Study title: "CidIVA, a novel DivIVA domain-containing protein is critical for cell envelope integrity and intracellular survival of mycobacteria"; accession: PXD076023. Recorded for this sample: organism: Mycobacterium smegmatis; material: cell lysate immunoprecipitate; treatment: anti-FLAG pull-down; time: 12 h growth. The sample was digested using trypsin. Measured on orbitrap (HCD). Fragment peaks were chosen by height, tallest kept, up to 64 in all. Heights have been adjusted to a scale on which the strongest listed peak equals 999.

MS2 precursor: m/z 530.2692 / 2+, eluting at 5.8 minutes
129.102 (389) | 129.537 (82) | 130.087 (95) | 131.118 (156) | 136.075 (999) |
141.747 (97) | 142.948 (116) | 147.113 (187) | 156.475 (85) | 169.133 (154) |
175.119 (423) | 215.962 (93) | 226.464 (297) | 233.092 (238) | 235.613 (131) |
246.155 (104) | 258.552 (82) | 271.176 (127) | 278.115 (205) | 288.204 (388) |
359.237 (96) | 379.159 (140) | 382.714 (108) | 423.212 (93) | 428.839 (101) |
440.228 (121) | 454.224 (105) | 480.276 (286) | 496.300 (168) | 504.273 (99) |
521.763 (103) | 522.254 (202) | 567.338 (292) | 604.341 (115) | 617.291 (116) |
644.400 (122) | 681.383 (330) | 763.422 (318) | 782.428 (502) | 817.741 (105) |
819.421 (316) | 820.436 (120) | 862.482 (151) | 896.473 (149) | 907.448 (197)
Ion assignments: {"imm(Y)": 136.075, "y1": 175.119, "y2": 246.155, "b2": 278.115, "y3": 359.237, "b3": 379.159, "y7-H2O^2": 382.714, "y8-NH3^2": 440.228, "y4": 496.300, "p-NH3^2": 521.763, "y5": 567.338, "y6": 681.383, "y7": 782.428, "y8": 896.473}
Candidates: {"YNTNAHLAR": "very high, 99%"}
Monoisotopic mass: 1058.5257 Da
Mass error: -1.8 ppm
Backbone bonds with an ion: 8 of 8
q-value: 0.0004
Precursor neutral mass: 1058.524 Da
Order not shown by the fragments: none